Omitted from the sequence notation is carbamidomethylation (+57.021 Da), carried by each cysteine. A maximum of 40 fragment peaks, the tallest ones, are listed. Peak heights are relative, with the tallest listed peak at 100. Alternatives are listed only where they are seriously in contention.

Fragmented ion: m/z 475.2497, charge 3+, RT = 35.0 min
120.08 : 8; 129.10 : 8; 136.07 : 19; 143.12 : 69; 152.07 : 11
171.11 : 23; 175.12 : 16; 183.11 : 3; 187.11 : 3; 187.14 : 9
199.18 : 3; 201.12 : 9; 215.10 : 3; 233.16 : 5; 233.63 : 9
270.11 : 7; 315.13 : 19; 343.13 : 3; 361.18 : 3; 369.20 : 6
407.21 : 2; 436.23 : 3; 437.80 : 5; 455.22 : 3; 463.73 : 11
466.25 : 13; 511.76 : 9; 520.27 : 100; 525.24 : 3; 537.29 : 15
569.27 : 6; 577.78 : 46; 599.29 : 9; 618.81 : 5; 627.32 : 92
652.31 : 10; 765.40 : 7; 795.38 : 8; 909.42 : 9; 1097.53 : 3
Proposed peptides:
* AVVDLNGRYFGGR, near certain
Elemental formula: C63H98N20O18
Monoisotopic mass: 1422.7368 Da
Mass error: -6.7 ppm
Intensity explained: 74%
Bond coverage: 7 of 12
Source protein: Splicing factor 45 (RBM17, Q96I25)
Taxon: Homo sapiens
Neutral mass: 1422.727 Da
Order not fixed by the main ion series: A1-V2, N6-R8, F10-G12
Fragment annotation: 120.08 -> imm. F, 136.07 -> imm. Y, 143.12 -> a2, 171.11 -> b2, 175.12 -> y1, 187.11 -> int VD-CO, 215.10 -> int VD, 436.23 -> y4, 455.22 -> y8-NH3²⁺, 463.73 -> y8²⁺, 511.76 -> y9-NH3²⁺, 520.27 -> y9²⁺, 569.27 -> y10-NH3²⁺, 577.78 -> y10²⁺, 599.29 -> y5, 618.81 -> y11-NH3²⁺, 627.32 -> y11²⁺, 795.38 -> y7-NH3, 909.42 -> y8-NH3

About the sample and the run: This sample is of Homo sapiens origin. Digestion: trypsin. The experiment used HCD for fragmentation.